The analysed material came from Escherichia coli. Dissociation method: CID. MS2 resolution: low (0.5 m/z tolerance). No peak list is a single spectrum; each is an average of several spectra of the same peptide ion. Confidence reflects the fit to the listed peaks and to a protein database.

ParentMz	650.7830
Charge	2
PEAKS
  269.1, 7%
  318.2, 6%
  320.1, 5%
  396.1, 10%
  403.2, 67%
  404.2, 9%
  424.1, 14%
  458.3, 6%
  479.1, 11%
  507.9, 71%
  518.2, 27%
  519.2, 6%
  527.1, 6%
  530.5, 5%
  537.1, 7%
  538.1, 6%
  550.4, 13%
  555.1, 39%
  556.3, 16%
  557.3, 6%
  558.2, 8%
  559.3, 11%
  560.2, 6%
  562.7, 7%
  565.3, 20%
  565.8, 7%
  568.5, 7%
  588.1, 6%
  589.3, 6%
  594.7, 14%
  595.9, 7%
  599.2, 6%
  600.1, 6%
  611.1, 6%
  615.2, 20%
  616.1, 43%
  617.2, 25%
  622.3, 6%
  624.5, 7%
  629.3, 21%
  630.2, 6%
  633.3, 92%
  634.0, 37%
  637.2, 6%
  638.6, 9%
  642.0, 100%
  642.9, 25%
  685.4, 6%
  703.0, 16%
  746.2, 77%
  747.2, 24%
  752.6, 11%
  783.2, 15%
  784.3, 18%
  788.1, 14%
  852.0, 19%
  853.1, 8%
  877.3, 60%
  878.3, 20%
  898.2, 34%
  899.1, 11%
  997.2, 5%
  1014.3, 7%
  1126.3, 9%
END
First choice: GNDHMVEDVER - near certain, 99%
Share of listed intensity explained: 54%
Bond coverage: 8 of 10
Protein match: Fructose-1,6-bisphosphatase class 1 (fbp, P0A993)
Location: 314-324
Residues the ladder does not order: V6-E7, V9-E10
Fragment matches: 396.1 is a4, 403.2 is y3, 404.2 is y3 iso1, 424.1 is b4, 507.9 is y8++, 518.2 is y4, 519.2 is y4 iso1, 527.1 is a5, 537.1 is b5-H2O, 555.1 is b5, 565.3 is y9++, 622.3 is y10++, 637.2 is b6-NH3, 642.0 is precursor-H2O++, 746.2 is y6, 747.2 is y6 iso1, 783.2 is b7, 877.3 is y7, 878.3 is y7 iso1, 898.2 is b8, 899.1 is b8 iso1, 1014.3 is y8, 1126.3 is b10